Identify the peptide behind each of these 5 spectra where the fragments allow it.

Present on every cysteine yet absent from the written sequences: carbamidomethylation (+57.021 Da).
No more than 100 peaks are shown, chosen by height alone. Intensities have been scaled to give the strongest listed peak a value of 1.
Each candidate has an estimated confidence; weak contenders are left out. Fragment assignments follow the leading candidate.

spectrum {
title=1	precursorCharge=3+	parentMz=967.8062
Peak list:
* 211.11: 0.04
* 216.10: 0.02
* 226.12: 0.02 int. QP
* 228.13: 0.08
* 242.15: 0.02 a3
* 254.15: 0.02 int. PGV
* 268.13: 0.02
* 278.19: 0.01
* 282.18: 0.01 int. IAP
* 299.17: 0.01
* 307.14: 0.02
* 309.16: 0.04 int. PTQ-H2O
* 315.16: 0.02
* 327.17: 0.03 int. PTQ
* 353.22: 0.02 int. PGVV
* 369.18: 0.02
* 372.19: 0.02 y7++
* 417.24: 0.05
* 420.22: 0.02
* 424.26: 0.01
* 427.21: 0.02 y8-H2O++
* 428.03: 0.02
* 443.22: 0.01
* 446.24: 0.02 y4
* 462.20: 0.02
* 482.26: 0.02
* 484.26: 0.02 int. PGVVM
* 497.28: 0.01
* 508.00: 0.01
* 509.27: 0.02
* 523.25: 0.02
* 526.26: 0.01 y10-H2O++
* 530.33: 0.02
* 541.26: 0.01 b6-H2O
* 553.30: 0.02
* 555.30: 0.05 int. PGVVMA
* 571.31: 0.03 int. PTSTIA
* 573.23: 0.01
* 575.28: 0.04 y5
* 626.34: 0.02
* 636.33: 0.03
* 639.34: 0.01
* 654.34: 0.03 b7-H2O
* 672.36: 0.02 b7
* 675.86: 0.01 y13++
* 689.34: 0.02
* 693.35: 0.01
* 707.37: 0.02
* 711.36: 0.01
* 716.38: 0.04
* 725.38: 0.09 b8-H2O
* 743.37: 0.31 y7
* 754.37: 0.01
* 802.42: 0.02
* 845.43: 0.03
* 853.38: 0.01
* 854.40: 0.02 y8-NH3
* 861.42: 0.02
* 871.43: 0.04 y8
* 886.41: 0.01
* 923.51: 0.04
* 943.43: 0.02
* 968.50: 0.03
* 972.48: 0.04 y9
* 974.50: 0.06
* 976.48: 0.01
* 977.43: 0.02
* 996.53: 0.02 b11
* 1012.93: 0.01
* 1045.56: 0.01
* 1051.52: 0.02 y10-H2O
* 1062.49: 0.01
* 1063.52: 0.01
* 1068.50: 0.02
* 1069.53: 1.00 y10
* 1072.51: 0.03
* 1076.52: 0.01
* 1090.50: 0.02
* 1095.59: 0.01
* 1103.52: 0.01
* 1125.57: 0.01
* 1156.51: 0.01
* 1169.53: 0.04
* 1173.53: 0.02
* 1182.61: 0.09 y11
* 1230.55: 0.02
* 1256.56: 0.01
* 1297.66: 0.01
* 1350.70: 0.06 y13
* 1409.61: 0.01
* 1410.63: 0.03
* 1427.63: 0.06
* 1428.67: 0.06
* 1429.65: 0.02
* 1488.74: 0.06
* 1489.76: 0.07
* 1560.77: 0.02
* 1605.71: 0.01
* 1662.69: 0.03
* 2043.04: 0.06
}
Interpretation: TAPTSTIAPGVVMASS(ph)PALPTQPAEEAAR, 65% or TAPTSTIAPGVVMAS(ph)SPALPTQPAEEAAR, 20%

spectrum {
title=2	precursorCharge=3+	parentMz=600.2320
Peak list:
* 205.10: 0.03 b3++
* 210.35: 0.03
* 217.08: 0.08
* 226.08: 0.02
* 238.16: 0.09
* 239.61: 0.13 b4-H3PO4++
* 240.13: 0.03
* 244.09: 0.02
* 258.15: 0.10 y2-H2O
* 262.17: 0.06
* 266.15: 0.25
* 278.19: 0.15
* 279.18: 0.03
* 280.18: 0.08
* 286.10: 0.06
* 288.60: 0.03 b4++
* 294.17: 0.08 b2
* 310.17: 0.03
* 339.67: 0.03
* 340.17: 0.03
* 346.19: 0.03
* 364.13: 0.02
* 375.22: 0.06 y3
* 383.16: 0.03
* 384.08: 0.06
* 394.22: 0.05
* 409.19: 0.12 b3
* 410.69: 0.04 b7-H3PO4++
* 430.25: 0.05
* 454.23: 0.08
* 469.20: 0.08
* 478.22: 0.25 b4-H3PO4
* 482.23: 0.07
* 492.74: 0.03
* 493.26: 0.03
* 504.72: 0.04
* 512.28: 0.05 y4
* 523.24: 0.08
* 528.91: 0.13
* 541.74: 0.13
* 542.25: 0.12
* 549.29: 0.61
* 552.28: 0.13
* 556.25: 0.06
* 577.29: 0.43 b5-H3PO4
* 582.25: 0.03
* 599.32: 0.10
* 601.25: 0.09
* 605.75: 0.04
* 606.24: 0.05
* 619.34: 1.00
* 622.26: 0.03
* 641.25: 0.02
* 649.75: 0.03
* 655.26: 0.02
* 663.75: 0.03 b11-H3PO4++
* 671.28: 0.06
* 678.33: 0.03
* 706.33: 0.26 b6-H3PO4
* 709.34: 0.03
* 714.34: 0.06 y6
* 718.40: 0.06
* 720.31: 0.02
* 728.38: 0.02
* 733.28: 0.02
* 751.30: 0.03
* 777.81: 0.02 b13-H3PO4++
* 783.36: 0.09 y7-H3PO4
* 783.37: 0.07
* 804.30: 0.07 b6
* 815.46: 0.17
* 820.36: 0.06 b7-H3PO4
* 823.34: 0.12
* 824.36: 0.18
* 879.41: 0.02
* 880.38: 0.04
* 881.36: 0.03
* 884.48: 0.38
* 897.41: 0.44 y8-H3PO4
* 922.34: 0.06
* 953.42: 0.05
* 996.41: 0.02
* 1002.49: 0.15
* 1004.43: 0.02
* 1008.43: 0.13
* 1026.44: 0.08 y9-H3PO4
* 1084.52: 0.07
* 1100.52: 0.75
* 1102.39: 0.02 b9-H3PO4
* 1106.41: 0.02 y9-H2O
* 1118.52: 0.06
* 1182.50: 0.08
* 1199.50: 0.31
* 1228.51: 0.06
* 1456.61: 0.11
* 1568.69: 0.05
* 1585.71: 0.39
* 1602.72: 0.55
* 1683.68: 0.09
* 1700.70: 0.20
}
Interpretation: RHDS(ph)VENS(ph)DSHVEK, 98%

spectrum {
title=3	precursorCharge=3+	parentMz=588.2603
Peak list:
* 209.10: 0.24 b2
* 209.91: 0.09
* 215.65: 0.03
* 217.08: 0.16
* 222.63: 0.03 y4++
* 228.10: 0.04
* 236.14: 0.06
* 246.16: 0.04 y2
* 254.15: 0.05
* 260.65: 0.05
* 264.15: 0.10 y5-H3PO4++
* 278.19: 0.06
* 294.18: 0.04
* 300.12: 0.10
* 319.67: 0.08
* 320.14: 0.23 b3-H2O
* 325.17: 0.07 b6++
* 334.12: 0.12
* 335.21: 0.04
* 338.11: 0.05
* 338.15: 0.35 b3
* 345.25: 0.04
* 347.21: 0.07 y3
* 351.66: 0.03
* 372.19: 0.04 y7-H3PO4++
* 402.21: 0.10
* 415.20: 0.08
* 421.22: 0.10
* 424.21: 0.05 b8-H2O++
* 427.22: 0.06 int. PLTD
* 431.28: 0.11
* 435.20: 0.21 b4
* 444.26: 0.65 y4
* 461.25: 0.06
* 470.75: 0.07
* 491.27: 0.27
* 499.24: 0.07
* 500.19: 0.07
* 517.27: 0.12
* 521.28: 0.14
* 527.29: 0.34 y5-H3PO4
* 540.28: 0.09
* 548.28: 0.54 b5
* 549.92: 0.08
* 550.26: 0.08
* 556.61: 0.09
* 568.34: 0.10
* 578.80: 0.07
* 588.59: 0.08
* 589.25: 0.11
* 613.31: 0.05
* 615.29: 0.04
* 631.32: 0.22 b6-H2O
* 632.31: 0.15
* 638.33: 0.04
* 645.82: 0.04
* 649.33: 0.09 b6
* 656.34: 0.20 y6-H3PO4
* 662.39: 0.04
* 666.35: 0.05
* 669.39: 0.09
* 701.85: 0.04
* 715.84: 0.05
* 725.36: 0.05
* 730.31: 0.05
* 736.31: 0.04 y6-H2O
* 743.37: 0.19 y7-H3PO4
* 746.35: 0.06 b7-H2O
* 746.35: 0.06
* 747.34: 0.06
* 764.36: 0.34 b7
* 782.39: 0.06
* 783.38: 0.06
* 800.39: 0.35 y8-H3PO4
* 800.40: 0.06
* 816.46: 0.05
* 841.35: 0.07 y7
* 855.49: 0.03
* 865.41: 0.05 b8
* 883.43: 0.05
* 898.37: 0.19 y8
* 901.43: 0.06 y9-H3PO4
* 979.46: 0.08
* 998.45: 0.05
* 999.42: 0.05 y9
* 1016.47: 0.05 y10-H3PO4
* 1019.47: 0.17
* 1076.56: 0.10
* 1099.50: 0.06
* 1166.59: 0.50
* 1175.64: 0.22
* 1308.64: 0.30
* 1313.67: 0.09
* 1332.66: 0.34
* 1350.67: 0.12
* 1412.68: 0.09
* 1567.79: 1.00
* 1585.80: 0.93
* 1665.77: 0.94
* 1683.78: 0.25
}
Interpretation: HAEPLTDTGSET(ph)PTAR, 99%

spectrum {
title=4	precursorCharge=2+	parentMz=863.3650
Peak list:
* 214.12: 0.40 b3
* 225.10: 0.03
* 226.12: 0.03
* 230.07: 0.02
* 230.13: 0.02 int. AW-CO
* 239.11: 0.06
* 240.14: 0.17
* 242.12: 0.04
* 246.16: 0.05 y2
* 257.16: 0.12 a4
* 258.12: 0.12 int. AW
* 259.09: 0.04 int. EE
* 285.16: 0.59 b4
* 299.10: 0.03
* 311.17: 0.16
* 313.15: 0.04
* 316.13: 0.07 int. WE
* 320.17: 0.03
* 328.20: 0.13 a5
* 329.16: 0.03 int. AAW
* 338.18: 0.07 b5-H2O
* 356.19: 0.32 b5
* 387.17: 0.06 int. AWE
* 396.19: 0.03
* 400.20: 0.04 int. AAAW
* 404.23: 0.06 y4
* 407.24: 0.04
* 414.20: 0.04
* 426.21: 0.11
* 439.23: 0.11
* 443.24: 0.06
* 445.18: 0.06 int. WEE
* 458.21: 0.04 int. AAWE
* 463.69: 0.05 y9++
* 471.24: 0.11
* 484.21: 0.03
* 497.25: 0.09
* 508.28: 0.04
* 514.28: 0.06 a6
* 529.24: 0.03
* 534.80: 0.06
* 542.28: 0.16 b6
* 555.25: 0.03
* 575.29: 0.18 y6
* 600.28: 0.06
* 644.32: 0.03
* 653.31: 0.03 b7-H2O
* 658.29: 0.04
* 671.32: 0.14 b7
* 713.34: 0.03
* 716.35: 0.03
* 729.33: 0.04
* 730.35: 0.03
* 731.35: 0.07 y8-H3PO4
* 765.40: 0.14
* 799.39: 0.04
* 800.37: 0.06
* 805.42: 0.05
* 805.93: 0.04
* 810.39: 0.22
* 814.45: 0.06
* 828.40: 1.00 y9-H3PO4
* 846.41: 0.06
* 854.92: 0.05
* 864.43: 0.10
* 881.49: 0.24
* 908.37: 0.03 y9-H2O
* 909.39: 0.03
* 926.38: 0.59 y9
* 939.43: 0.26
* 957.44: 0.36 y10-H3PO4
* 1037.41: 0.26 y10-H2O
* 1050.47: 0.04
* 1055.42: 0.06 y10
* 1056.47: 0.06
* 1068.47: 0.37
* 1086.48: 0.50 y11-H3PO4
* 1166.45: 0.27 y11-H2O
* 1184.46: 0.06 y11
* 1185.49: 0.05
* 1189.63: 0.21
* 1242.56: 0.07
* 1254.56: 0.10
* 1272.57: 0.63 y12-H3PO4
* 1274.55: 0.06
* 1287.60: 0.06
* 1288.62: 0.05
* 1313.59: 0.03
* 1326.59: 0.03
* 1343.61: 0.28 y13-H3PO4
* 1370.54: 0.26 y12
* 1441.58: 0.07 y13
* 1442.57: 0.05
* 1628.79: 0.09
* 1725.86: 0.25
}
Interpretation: AAAAAWEEPSS(ph)GNGTAR, 80% or AAAAAWEEPS(ph)SGNGTAR, 15%

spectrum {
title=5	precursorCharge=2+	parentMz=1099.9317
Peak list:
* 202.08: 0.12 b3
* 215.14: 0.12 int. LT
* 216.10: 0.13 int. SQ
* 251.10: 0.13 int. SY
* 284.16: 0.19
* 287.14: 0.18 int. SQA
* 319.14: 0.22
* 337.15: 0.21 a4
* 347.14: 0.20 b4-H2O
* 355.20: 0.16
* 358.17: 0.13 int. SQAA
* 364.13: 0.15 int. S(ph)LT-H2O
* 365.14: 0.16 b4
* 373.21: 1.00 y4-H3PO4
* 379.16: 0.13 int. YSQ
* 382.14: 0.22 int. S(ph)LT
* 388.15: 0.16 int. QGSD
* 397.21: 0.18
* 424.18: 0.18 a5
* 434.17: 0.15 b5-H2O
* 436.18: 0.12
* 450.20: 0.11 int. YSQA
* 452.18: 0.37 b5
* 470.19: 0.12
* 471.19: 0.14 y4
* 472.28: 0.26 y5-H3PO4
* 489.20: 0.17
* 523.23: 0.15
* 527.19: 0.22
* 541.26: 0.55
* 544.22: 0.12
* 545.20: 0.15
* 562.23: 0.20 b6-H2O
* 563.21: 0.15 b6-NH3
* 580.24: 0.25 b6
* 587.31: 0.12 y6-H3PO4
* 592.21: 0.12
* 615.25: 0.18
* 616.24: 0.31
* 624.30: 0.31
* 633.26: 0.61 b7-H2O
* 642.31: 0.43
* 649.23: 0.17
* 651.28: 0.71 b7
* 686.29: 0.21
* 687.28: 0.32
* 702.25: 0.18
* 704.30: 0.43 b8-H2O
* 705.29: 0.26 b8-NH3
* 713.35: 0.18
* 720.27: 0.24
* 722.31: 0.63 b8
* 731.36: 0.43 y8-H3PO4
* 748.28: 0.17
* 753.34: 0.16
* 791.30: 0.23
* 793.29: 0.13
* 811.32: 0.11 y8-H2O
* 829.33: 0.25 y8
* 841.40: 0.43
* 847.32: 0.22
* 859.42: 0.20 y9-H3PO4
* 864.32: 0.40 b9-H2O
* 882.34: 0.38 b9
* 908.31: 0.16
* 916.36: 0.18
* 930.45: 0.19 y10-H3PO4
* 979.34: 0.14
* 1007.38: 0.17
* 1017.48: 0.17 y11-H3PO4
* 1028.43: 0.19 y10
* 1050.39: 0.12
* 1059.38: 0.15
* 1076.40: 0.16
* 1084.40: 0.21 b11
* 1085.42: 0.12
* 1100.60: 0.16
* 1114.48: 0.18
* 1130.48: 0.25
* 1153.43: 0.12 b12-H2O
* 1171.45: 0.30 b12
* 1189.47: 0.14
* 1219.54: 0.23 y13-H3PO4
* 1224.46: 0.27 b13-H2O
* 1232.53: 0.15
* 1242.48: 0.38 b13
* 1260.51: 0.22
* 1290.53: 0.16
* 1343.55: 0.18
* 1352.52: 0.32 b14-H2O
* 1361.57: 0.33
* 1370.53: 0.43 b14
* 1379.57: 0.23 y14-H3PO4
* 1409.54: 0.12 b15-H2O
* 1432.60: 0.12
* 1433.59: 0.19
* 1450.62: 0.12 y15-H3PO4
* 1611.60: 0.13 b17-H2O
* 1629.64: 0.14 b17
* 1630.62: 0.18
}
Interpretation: GGSYSQAACSDSAQGSDVS(ph)LTA, 98%

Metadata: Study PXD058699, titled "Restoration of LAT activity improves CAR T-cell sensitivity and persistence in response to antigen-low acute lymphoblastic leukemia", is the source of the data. Source organism: Homo sapiens. Proteins were digested with trypsin. The mass spectrometer was Q Exactive HF-X. Fragment peaks have been charge-reduced to 1+ wherever their charge could be determined.